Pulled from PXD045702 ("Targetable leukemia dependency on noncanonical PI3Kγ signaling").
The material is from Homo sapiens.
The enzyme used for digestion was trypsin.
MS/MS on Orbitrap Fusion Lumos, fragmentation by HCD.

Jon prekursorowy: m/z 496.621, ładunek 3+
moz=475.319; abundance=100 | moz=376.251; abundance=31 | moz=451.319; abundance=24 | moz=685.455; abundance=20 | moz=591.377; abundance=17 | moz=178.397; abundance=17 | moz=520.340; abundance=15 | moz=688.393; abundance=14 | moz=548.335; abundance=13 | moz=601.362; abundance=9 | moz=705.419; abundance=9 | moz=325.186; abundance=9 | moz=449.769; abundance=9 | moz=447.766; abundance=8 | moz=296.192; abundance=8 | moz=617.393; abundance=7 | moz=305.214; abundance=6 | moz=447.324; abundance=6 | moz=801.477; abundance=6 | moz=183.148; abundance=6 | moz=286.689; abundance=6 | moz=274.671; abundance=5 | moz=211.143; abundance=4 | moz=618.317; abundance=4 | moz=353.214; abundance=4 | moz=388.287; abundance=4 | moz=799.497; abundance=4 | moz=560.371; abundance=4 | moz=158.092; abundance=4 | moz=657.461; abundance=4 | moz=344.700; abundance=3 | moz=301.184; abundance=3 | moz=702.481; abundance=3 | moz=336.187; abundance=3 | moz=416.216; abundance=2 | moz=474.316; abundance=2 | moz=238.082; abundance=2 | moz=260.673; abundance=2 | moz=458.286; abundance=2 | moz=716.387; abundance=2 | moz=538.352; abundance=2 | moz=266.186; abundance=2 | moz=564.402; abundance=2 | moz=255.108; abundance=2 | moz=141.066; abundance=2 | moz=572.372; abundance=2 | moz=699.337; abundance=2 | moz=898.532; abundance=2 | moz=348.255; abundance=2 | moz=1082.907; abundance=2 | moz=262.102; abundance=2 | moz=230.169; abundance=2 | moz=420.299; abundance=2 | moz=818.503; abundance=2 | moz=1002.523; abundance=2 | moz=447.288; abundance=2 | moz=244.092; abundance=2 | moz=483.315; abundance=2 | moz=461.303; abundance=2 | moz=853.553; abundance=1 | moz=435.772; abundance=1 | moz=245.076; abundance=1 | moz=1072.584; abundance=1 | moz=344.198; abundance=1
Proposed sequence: (+304.21)-AVPLNAS(+79.97)K(+304.21)
Certainty: 0.99
Alternative assignments: none close
Mods: a TMTpro tag on the N-terminus, phosphorylation on S7 and a TMTpro tag on K8
Formula: C51[13C]14H113N12[15N]4O20P
Monoisotopic mass: 1486.8406 Da
Bonds covered: 7 of 7
Organism: Homo sapiens
Residues the ladder does not order: none
Assignments: [(183.148, "internal PL-CO"), (211.143, "internal PL"), (260.673, "y2-H3PO4^2"), (296.192, "y3-H3PO4^2"), (305.214, "tag ion"), (325.186, "internal PLN"), (348.255, "a1"), (353.214, "y4-H3PO4^2"), (376.251, "b1"), (447.324, "a2"), (451.319, "y1"), (458.286, "y6-H3PO4^2"), (475.319, "b2"), (520.340, "y2-H3PO4"), (572.372, "b3"), (591.377, "y3-H3PO4"), (618.317, "y2"), (657.461, "a4"), (685.455, "b4"), (705.419, "y4-H3PO4"), (799.497, "b5"), (818.503, "y5-H3PO4")]